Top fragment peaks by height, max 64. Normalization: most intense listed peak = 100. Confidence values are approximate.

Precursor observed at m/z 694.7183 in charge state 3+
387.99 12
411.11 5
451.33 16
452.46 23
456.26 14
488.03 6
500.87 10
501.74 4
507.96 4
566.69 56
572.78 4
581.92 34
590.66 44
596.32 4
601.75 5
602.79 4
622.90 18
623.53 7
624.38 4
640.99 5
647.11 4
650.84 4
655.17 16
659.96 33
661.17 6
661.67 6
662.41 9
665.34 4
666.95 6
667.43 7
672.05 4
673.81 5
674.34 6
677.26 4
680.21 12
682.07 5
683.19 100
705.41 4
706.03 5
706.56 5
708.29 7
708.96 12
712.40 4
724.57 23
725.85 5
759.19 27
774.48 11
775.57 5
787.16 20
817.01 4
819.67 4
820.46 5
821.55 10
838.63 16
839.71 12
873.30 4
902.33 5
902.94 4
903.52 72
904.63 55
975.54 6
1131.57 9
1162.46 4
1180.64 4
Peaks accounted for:
y1 +K(+304.21) 451.33
y3 +TD 667.43
y4 +G 724.57
y5 +N 838.63
y8++ +PML 590.66
y9++ +E 655.17
b4 774.48
b4++ 387.99
b5 +E 903.52
b5++ 452.46
b6++ +P 500.87
b7 +M 1131.57
b7++ 566.69
b8++ +L 622.90
b9++ +N 680.21
b11++ +GT 759.19
y5-H2O 820.46
y5-NH3 821.55
b4 isotope 775.57
Peptide candidates:
1. (+304.21)-EQVLEPMLNGTDK(+304.21), 99%
Calculated mass: 2081.1324 Da; Intensity explained: 46%; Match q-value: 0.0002; From protein: DNA topoisomerase 2-beta (Top2b, Q64511); Protein's organism: Mus musculus; Residues whose order the peaks leave open: E1-L4

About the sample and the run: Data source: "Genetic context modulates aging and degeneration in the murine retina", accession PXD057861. Source organism: Mus musculus. Sample conditions: material: retina; mixed conditions: nine mouse strains at 4, 12 and 18 months, both sexes, plus pooled carrier channel. Enzyme used for proteolysis: trypsin. Acquisition details: instrument Orbitrap Eclipse, fragmentation CID. Expect fragment mass errors of up to 0.5 m/z.